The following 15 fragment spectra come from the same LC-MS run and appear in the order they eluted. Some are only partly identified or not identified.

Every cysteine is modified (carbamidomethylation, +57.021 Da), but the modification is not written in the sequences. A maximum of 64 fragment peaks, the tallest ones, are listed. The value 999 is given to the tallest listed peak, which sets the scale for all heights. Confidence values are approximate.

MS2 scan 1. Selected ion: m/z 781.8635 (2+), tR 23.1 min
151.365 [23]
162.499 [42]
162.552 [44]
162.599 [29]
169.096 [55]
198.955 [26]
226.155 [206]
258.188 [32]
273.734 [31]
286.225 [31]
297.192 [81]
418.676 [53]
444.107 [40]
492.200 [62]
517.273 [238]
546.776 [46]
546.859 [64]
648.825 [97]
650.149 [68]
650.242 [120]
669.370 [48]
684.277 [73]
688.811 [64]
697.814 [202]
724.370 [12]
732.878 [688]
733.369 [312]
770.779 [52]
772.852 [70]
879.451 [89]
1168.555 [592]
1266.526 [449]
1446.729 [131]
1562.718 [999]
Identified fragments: {"517.273": "y5", "1266.526": "y12", "697.814": "y13++", "169.096": "b2", "297.192": "b3", "879.451": "b9", "1168.555": "y12-H3PO4", "648.825": "y13-H3PO4++", "688.811": "y13-H2O++", "732.878": "precursor-H3PO4++", "772.852": "precursor-H2O++", "1562.718": "precursor", "226.155": "internal PK"}
Potential peptides:
* APKPGEALDS[Phospho]PTGSR, probability 0.90
Formula: C62H104N19O26P
Monoisotopic mass: 1561.7138 Da
Neutral mass: 1561.712 Da

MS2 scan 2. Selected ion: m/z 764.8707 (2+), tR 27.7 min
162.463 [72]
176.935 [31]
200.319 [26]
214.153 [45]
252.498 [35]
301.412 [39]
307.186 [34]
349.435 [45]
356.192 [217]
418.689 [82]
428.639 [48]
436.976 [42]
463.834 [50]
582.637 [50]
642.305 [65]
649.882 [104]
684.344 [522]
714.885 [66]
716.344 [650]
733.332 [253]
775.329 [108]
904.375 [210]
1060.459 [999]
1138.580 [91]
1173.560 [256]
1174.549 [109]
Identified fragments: {"775.329": "y6", "904.375": "y7", "1060.459": "y9", "1173.560": "y10", "356.192": "b3", "642.305": "y11-H2O++"}
Potential peptides:
* LNQIGVENNEENR, probability 0.90
Formula: C61H101N21O25
Monoisotopic mass: 1527.7277 Da
Neutral mass: 1527.727 Da

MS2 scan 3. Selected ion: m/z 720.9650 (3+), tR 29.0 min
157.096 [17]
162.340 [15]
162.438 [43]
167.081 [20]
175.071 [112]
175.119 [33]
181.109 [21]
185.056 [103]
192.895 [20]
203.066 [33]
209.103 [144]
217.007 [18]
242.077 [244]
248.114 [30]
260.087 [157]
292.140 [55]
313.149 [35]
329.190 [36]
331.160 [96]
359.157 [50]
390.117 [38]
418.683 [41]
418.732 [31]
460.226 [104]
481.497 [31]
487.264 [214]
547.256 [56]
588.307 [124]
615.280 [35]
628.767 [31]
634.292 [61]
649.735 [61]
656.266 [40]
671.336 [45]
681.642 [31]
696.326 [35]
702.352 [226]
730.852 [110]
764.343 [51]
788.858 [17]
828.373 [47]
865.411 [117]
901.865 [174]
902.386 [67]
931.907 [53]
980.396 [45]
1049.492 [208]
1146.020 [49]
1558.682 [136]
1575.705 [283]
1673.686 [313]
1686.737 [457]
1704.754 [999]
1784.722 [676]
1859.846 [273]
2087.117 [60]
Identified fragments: {"175.119": "y1", "487.264": "y4", "588.307": "y5", "702.352": "y6", "865.411": "y7", "1049.492": "y9", "1558.682": "y13", "1673.686": "y14", "901.865": "y15++", "203.066": "b2", "260.087": "b3", "359.157": "b4", "730.852": "y13-H3PO4++", "1575.705": "y14-H3PO4", "1704.754": "y15-H3PO4", "1784.722": "y15-H2O", "185.056": "b2-H2O", "242.077": "b3-H2O", "175.071": "a2", "331.160": "a4", "157.096": "internal GV", "313.149": "internal NTP"}
Potential peptides:
* DSGVEDGRES[Phospho]PSYNTPSQR, probability 0.99
Formula: C83H130N27O39P
Monoisotopic mass: 2159.8757 Da
Neutral mass: 2159.873 Da

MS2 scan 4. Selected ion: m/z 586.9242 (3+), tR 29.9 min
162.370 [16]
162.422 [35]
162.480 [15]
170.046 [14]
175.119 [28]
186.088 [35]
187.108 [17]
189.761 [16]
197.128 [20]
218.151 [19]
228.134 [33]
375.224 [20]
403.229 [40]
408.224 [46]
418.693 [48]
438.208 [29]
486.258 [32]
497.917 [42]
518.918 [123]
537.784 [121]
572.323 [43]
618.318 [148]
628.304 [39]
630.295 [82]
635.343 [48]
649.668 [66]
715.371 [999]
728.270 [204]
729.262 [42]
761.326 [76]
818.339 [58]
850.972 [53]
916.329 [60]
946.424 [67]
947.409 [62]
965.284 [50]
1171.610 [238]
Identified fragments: {"218.151": "y2", "403.229": "y4", "618.318": "y6", "715.371": "y7", "728.270": "b6", "916.329": "b8", "630.295": "b6-H3PO4", "761.326": "b7-H3PO4", "186.088": "internal GQ"}
Potential peptides:
* KSMS[Phospho]VDMGQPSQANAK, probability 0.50
* KS[Phospho]MSVDMGQPSQANAK, probability 0.35
Neutral mass: 1757.751 Da

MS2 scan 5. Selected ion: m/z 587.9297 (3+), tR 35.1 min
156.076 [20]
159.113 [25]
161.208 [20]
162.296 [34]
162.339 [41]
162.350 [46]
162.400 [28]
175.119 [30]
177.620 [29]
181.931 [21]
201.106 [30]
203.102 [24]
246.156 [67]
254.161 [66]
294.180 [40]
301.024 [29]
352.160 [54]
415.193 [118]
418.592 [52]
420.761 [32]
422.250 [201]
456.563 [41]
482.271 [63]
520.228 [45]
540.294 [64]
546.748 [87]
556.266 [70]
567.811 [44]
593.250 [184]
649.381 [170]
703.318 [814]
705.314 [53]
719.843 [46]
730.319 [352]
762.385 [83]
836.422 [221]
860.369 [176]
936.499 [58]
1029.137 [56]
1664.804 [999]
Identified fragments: {"175.119": "y1", "246.156": "y2", "703.318": "y6", "352.160": "y6++", "254.161": "b2", "520.228": "b4", "860.369": "b7", "422.250": "b4-H3PO4", "762.385": "b7-H3PO4"}
Potential peptides:
* RPS[Phospho]VPNEAQPMNDAR, probability 0.90
Formula: C68H113N24O27PS
Monoisotopic mass: 1760.7665 Da
Neutral mass: 1760.767 Da

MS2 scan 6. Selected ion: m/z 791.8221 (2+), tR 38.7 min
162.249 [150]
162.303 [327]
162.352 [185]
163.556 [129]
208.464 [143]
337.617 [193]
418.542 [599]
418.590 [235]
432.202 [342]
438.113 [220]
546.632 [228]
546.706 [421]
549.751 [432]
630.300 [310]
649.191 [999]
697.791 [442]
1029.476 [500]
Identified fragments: {"432.202": "y3", "630.300": "y5", "1029.476": "y9", "697.791": "y12++", "549.751": "y10-H3PO4++"}
Potential peptides:
* GMPTS[Phospho]PSQSPTPCR, probability 0.90
Formula: C60H100N19O25PS2
Monoisotopic mass: 1581.6317 Da
Neutral mass: 1581.630 Da

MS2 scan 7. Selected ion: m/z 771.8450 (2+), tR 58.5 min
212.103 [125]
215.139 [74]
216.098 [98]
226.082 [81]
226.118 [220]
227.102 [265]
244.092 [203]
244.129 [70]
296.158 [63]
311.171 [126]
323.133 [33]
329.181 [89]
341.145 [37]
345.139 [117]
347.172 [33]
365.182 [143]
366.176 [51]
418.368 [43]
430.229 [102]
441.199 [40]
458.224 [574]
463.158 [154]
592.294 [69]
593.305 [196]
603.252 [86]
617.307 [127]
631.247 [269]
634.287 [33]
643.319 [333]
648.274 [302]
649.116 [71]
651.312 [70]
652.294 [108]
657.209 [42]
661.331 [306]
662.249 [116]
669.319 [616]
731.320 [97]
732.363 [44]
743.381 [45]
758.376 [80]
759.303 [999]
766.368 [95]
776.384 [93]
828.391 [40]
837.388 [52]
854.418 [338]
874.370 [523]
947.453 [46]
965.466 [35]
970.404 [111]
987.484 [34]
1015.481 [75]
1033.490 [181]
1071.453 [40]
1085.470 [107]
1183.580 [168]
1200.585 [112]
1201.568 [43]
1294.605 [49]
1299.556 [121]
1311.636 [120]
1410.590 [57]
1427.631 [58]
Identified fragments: {"244.129": "y2", "874.370": "y8", "1085.470": "y10", "215.139": "b2", "329.181": "b3", "458.224": "b4", "669.319": "b6", "766.368": "b7", "1299.556": "b12", "1427.631": "b13", "226.118": "y2-H2O", "227.102": "y2-NH3", "662.249": "y6-H2O", "759.303": "y7-H2O", "970.404": "y9-H2O", "987.484": "y10-H3PO4", "311.171": "b3-H2O", "441.199": "b4-NH3", "651.312": "b6-H2O", "652.294": "b6-NH3", "947.453": "b9-NH3", "1033.490": "b10-H3PO4", "1410.590": "b13-NH3", "430.229": "a4", "212.103": "internal PN", "216.098": "internal TN", "226.082": "internal NE-H2O", "244.092": "internal NE", "296.158": "internal PPT", "323.133": "internal NEP-H2O", "341.145": "internal NEP", "345.139": "internal TNE", "463.158": "internal PPTS[Phospho]", "631.247": "internal PPTS[Phospho]PA"}
Potential peptides:
* ITNEPNPPTS[Phospho]PAQP, probability 0.85
* ITNEPNPPT[Phospho]SPAQP, probability 0.10
Formula: C63H100N17O26P
Monoisotopic mass: 1541.6763 Da
Neutral mass: 1541.675 Da

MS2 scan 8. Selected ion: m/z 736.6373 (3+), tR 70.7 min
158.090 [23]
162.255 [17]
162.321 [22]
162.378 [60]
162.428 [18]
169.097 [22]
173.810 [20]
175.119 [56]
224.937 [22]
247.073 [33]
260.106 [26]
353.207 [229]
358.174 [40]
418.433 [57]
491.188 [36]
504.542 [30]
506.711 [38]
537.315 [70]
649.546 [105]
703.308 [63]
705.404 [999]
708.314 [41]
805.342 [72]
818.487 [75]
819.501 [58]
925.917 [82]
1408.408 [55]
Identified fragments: {"175.119": "y1", "537.315": "y4", "705.404": "y6", "353.207": "y6++", "818.487": "y7", "260.106": "b2", "158.090": "y1-NH3", "925.917": "y16-H3PO4++", "169.097": "internal PA", "247.073": "internal DM"}
Potential peptides:
* MQDS[Phospho]QEETDMDLPAAYKR, probability 0.65
* MQDSQEET[Phospho]DMDLPAAYKR, probability 0.25
Neutral mass: 2206.890 Da

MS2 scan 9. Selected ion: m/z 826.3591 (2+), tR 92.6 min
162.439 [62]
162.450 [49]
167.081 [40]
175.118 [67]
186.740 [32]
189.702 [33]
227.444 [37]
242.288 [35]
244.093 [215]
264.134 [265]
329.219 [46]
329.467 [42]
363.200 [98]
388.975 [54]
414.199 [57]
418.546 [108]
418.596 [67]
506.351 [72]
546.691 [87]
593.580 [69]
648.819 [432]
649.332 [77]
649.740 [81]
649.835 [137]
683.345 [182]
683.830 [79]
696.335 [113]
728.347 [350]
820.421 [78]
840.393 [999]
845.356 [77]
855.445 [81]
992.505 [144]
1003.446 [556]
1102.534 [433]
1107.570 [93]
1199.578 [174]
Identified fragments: {"175.118": "y1", "840.393": "y7", "1003.446": "y8", "1102.534": "y9", "1199.578": "y10", "648.819": "y11++"}
Potential peptides:
* TSS[Phospho]PPVYPSGNYFR, probability 0.50
* TS[Phospho]SPPVYPSGNYFR, probability 0.30
* T[Phospho]SSPPVYPSGNYFR, probability 0.15
Neutral mass: 1650.704 Da

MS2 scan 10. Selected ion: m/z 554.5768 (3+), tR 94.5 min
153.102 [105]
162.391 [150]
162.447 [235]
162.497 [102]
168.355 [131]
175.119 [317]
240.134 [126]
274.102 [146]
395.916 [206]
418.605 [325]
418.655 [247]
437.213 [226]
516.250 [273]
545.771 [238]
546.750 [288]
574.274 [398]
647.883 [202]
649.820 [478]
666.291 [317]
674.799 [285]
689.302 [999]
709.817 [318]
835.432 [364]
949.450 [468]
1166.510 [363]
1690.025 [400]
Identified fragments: {"175.119": "y1", "437.213": "y3", "574.274": "y4", "689.302": "y5", "949.450": "y7", "1166.510": "y9", "674.799": "y11-H2O++"}
Potential peptides:
* KS[Phospho]SLGCFLDHFDR, probability 0.50
* KSS[Phospho]LGCFLDHFDR, probability 0.50
Neutral mass: 1660.709 Da

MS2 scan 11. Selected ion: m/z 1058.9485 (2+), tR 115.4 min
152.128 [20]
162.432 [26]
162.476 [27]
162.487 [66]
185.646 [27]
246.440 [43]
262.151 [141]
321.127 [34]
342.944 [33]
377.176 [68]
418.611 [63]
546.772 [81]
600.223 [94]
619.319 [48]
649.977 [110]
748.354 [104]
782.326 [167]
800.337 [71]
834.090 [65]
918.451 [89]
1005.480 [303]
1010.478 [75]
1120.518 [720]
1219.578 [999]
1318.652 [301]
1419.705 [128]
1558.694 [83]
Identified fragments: {"262.151": "y2", "377.176": "y3", "748.354": "y6", "918.451": "y8", "1005.480": "y9", "1120.518": "y10", "1219.578": "y11", "1318.652": "y12", "1419.705": "y13", "600.223": "b6-H3PO4", "800.337": "b8-H3PO4"}
Potential peptides:
* SGES[Phospho]QETVVDSGIEELDSR, probability 0.60
* S[Phospho]GESQETVVDSGIEELDSR, probability 0.35
Neutral mass: 2115.882 Da

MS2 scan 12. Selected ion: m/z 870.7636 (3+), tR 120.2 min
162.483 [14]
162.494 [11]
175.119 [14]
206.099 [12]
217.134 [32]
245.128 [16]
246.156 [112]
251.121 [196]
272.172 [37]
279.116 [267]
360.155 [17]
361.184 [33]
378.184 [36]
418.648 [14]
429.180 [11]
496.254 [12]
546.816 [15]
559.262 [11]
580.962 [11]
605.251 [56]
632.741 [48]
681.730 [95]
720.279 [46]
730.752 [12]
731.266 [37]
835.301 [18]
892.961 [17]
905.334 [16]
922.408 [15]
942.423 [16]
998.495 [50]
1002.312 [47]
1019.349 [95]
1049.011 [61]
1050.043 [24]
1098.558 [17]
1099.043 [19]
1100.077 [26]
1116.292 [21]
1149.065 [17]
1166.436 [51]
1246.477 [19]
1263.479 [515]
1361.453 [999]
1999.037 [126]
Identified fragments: {"175.119": "y1", "272.172": "y2", "998.495": "y16++", "1049.011": "y17++", "1098.558": "y18++", "1149.065": "y19++", "892.961": "y15-H3PO4++", "1999.037": "y17-H3PO4", "1100.077": "y19-H3PO4++", "496.254": "b6-H2O"}
Potential peptides:
* GAGQTVTIIAQYRPEELALCS[Phospho]PR, probability 0.90
Formula: C109H181N32O38PS
Monoisotopic mass: 2609.2673 Da
Neutral mass: 2609.269 Da

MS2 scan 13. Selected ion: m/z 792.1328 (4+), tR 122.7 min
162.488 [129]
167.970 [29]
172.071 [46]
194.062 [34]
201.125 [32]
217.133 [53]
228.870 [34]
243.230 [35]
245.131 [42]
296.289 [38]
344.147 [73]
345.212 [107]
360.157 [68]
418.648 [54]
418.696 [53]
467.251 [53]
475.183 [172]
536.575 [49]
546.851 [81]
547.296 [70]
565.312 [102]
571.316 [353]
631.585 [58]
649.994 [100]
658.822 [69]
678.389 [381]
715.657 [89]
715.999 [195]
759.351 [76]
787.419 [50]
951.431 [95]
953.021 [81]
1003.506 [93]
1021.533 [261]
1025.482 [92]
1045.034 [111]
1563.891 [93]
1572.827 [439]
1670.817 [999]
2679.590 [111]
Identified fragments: {"345.212": "y3", "571.316": "y5", "658.822": "y11++", "1670.817": "y15", "715.657": "y19+++", "565.312": "b5", "678.389": "b6", "1021.533": "b9", "1572.827": "y15-H3PO4", "547.296": "b5-H2O", "1003.506": "b9-H2O", "201.125": "internal TV", "217.133": "internal PF-CO", "245.131": "internal PF", "344.147": "internal LDD", "360.157": "internal DPF", "475.183": "internal DDPF"}
Potential peptides:
* INHTVILDDPFDDPSGLPIPDRS[Phospho]PEPTK, probability 0.85
* anything else, probability 0.15
Formula: C137H214N35O49P
Monoisotopic mass: 3164.5067 Da
Neutral mass: 3164.502 Da

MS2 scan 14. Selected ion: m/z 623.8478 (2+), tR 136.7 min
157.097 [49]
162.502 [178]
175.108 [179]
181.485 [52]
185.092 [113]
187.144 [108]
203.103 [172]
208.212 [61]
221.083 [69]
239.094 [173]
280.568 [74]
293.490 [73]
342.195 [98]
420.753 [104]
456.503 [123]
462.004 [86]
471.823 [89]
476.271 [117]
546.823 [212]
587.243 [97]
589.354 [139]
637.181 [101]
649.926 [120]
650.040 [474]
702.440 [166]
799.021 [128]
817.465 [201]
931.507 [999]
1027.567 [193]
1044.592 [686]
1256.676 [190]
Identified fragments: {"476.271": "y4", "589.354": "y5", "702.440": "y6", "817.465": "y7", "931.507": "y8", "1044.592": "y9", "203.103": "b2", "1027.567": "y9-NH3", "185.092": "b2-H2O", "175.108": "a2"}
Potential peptides:
* TTLNDLLDTLK, probability 0.99
Formula: C54H95N13O20
Monoisotopic mass: 1245.6816 Da
Neutral mass: 1245.681 Da

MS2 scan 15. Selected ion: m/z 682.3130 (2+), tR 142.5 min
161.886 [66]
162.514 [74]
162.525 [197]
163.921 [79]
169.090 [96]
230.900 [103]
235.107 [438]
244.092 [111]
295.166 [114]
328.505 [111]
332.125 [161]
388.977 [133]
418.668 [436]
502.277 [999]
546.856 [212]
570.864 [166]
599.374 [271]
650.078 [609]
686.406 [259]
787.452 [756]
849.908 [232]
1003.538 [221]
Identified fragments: {"599.374": "y5", "686.406": "y6", "787.452": "y7", "1003.538": "y9-H3PO4", "502.277": "y9-H3PO4++", "332.125": "b3-H3PO4", "235.107": "a2"}
Potential peptides:
* DFS[Phospho]FTSPELLK, probability 0.99
Formula: C60H91N12O22P
Monoisotopic mass: 1362.6108 Da
Neutral mass: 1362.611 Da

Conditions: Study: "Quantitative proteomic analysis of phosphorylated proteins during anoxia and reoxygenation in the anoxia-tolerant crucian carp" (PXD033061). Sample: Carassius carassius. Recorded for this sample: material: brain; extract: phosphopeptides (TiO2 enrichment). Digestion protease: trypsin. Instrument of acquisition: Q Exactive.